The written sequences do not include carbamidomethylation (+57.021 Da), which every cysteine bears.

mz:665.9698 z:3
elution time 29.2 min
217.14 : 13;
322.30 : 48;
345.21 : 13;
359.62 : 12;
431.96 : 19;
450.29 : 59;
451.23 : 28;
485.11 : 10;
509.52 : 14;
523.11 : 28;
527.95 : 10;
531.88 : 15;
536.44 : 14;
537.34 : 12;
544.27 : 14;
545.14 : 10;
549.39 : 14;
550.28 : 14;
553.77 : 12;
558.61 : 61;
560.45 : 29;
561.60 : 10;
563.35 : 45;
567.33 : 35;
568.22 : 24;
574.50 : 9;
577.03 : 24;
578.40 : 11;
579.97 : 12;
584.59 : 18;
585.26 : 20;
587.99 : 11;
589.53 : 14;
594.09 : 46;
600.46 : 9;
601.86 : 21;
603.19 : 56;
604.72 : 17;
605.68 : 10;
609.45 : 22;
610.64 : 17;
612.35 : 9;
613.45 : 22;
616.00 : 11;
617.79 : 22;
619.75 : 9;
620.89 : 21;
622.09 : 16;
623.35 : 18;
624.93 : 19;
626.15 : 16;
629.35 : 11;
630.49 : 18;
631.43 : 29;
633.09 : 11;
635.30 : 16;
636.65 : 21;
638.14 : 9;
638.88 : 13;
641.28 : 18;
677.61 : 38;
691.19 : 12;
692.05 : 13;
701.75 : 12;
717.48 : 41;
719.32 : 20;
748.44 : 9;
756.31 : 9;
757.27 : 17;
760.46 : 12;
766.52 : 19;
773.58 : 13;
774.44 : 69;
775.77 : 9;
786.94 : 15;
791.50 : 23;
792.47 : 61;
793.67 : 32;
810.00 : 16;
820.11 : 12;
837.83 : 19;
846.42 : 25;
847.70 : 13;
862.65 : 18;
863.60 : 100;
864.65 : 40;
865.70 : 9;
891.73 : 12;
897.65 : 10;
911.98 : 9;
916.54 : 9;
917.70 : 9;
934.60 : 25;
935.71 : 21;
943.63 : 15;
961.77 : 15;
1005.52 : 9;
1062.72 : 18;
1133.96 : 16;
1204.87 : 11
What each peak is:
- y2, 322.30
- y3, 450.29
- y4, 563.35
- y5, 677.61
- y6, 792.47
- y7, 863.60
- y8, 934.60
- b2, 217.14
- b3, 345.21
- b5, 560.45
- b9, 846.42
- b11++, 531.88
- b12++, 567.33
- b13++, 603.19
- b15++, 717.48
- b12-H2O++, 558.61
- y17+++ or b13-H2O++, 594.09
- b5 M+1, 561.60
- y6 M+1, 793.67
- y7 M+1, 864.65
Proposed peptide: SEKSQGGGDDTAAN(+0.98)NIQFR - 0.80; or SEKSQGGGDDTAANN(+0.98)IQFR - 0.15
The fragments leave the site open.
Taxon: Gallus gallus
Observed mass: 1994.888 Da

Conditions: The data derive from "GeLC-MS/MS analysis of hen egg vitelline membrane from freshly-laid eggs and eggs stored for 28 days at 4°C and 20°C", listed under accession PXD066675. Taxon: Gallus gallus. Experimental condition: strain: Lohmann Tradition laying hens; material: egg vitelline membrane; time: 28 days storage; treatment: storage at 20 °C. Protein digestion was performed with trypsin. The peptides were measured on LTQ Orbitrap Velos. Low-resolution MS/MS; allow 0.5 m/z on fragment masses.